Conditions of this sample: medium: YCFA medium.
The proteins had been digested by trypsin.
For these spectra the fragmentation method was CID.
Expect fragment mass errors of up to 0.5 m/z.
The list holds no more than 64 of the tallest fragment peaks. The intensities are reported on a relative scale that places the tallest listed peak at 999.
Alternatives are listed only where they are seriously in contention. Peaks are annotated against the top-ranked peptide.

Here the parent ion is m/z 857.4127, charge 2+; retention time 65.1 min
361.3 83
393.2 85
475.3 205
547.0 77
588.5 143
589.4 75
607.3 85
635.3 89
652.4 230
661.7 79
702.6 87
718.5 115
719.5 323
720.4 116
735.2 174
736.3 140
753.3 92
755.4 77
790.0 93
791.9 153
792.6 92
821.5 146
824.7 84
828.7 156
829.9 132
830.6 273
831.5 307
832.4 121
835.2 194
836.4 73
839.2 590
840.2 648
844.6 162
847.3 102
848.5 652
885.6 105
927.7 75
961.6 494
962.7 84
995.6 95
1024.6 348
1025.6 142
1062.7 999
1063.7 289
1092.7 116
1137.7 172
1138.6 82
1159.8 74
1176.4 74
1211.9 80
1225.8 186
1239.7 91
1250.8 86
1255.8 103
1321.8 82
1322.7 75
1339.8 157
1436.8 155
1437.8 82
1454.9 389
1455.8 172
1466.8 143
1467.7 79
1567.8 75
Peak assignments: y9 (1062.7); y8 (961.6); y12 (1454.9); y6 (719.5); y7-NH3 (831.5); y9 iso1 (1063.7); b5 (652.4); y4 (475.3); y10 (1225.8); y12 iso1 (1455.8); y11 (1339.8); y12-H2O (1436.8); y13^2 (791.9); y5 (588.5); b12 (1466.8); y7-NH3 iso1 (832.4); y6 iso1 (720.4); b8 (995.6); b6 (753.3); b10 (1239.7); b5-NH3 (635.3); y6-NH3 (702.6); y8 iso1 (962.7); y3 (361.3); y11-H2O (1321.8); b12 iso1 (1467.7); y11-H2O^2 (661.7); b13 (1567.8); y5 iso1 (589.4)
Assignment: MQDNYTIEMLNITK [0.99]
Mods: none
Formula: C73H120N18O25S2
Intensity explained: 49%
Backbone bonds with an ion: 12 of 13
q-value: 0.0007
Source protein: Simple sugar transport system ATP-binding protein (SAMN02745229_00492, A0A1M5T559)
Species: Butyrivibrio fibrisolvens
Precursor neutral mass: 1712.811 Da
Residues whose order the peaks leave open: I7-E8